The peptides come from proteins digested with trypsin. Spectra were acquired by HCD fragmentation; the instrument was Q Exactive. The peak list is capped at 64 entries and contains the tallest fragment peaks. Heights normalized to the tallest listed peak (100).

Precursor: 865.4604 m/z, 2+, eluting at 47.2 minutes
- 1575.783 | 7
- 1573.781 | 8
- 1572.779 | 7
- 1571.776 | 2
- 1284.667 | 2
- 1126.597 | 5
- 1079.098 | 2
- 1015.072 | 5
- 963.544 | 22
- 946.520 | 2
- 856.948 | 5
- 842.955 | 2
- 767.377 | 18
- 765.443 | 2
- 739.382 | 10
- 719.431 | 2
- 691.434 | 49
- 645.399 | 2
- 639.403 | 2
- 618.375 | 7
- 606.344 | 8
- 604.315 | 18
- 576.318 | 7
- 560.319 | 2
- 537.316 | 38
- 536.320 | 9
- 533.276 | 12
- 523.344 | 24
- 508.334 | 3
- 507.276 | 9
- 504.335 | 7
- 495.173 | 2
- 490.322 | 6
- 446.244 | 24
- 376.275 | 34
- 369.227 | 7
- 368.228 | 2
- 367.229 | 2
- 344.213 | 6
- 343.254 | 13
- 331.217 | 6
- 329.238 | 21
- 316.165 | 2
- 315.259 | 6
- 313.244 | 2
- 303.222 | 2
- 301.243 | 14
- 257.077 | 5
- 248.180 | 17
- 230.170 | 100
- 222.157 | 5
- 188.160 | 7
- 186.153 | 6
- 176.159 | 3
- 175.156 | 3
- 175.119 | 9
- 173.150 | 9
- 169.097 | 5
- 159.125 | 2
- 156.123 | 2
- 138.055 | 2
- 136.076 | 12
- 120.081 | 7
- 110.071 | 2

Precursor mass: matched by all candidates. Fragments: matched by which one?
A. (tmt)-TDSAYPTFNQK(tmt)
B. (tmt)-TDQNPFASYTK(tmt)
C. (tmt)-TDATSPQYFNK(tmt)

Best fit: A

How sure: very high
Peaks accounted for: imm F 120.08; imm Y 136.08; whole tag 230.17; a1 303.22; b1 331.22; y1 376.28; b2 446.24; y2 504.34; b3 533.28; a4 576.32; b4 604.32; y3 618.38; a5 739.38; y4 765.44; b5 767.38; precursor-NH3++ 856.95; y6-NH3 946.52; y6 963.54; y9 1284.67